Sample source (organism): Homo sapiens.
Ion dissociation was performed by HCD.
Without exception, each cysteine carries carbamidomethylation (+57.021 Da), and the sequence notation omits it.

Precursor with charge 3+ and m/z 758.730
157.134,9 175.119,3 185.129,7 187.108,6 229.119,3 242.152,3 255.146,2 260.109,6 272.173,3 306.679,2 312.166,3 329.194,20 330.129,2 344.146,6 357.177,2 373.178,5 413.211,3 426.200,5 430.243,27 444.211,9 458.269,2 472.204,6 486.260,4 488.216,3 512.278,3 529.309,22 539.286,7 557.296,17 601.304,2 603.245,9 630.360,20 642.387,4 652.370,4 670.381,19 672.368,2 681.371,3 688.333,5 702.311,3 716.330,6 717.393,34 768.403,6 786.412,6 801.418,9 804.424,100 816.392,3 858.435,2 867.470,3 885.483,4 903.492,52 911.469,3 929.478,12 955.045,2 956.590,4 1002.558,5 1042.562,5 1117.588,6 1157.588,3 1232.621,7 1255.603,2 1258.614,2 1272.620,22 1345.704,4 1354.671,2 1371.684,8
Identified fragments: 175.119: y1; 272.173: y2; 329.194: y3; 430.243: y4; 529.309: y5; 630.360: y6; 717.393: y7; 804.424: y8; 903.492: y9; 1002.558: y10; 1117.588: y11; 1232.621: y12; 1345.704: y13; 185.129: b2; 242.152: b3; 444.211: b5; 557.296: b6; 670.381: b7; 801.418: b8; 929.478: b9; 1042.562: b10; 1157.588: b11; 1272.620: b12; 1371.684: b13; 255.146: y2-NH3; 312.166: y3-NH3; 413.211: y4-NH3; 512.278: y5-NH3; 306.679: y6-H2O++; 786.412: y8-H2O; 885.483: y9-H2O; 426.200: b5-H2O; 539.286: b6-H2O; 652.370: b7-H2O; 911.469: b9-H2O; 1255.603: b12-NH3; 1354.671: b13-NH3; 157.134: a2; 642.387: a7; 187.108: internal VS; 229.119: internal DI; 260.109: internal MQ; 330.129: internal DDV; 344.146: internal LDD; 357.177: internal QLD; 472.204: internal QLDD; 488.216: internal MQLD
First choice: ALGSDIIMQLDDVVSSTVTGPR - 99%
Molecular formula: C96H164N26O35S
Bond coverage: 19 of 21
Precursor neutral mass: 2273.168 Da
Order not fixed by the main ion series: A1-L2, S4-D5